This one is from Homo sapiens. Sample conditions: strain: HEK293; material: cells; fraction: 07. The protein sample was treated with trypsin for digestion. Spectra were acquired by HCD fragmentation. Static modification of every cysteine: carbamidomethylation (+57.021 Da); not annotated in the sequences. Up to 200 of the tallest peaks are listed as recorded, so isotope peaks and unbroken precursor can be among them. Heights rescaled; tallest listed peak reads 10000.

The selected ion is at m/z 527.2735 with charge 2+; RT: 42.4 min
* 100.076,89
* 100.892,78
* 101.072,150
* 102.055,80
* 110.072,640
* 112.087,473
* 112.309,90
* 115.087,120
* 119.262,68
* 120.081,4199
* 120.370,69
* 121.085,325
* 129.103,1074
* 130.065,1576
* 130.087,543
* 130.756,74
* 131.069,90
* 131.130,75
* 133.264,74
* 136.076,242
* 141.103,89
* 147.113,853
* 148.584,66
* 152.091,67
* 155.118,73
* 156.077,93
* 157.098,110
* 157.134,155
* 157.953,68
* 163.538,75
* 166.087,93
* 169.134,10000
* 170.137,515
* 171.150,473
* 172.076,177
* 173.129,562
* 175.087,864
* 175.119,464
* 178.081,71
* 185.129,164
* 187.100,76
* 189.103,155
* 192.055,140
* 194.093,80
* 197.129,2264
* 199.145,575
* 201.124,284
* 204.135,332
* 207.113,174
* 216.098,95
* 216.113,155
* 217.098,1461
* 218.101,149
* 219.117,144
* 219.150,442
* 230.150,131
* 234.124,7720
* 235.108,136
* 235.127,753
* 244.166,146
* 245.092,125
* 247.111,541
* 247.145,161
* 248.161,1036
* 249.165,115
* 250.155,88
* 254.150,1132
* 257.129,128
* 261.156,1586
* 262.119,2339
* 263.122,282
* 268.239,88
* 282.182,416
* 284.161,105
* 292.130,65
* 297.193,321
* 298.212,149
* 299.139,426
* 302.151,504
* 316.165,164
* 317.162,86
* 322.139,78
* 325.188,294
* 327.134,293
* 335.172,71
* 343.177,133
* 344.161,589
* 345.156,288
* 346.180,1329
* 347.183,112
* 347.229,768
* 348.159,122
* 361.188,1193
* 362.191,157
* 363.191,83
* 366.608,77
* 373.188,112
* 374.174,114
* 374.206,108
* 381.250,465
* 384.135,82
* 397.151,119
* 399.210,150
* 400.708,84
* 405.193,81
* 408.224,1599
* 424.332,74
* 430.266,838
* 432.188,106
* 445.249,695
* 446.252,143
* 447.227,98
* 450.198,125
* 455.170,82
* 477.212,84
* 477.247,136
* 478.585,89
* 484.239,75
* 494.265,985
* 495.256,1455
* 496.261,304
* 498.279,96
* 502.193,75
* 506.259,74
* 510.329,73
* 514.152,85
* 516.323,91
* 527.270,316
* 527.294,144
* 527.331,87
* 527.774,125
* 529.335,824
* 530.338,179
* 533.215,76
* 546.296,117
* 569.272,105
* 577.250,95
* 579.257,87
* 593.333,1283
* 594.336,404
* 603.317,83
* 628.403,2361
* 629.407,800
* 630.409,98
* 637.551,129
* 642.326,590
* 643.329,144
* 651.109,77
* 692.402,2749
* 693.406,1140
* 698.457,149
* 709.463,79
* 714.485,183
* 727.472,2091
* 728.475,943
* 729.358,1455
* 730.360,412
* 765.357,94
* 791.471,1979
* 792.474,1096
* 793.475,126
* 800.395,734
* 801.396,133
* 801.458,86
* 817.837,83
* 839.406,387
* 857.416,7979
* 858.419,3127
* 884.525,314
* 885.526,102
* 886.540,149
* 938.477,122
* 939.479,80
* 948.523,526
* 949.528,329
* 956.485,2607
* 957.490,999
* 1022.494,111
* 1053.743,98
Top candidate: PVGASFSFGGK 0.99
Modifications: none; Precursor mass error: +3.2 ppm; Explained intensity: 49%; Cleavages seen: 10 of 10; Source protein: Protein transport protein Sec31A (SEC31A, O94979); Position in protein: 393-403; Protein's organism: Homo sapiens; Observed mass: 1052.532 Da; Order not shown by the fragments: none
Peak assignments: y1 at 147.113, y2 at 204.135, y3 at 261.156, y4 at 408.224, y5 at 495.256, y6 at 642.326, y7 at 729.358, y8 at 800.395, y9 at 857.416, y10 at 956.485, b2 at 197.129, b3 at 254.150, b4 at 325.188, y1-H2O at 129.103, y1-NH3 at 130.087, y5-H2O at 477.247, y9-H2O at 839.406, y10-H2O at 938.477, a2 at 169.134, a4 at 297.193, parent++ at 527.270, int(VG) at 157.098, int(SF-CO) at 207.113, int(GAS) at 216.098, int(SF-H2O) at 217.098, int(SF) at 235.108, int(FGG) at 262.119, int(SFG) at 292.130, int(SFS) at 322.139, imm F at 120.081, imm F iso1 at 121.085, a2 iso1 at 170.137, int(SF-H2O) iso1 at 218.101, int(FGG) iso1 at 263.122, y5 iso1 at 496.261, parent++ iso1 at 527.774, y6 iso1 at 643.329, y7 iso1 at 730.360, y8 iso1 at 801.396, y9 iso1 at 858.419, y10-H2O iso1 at 939.479, y10 iso1 at 957.490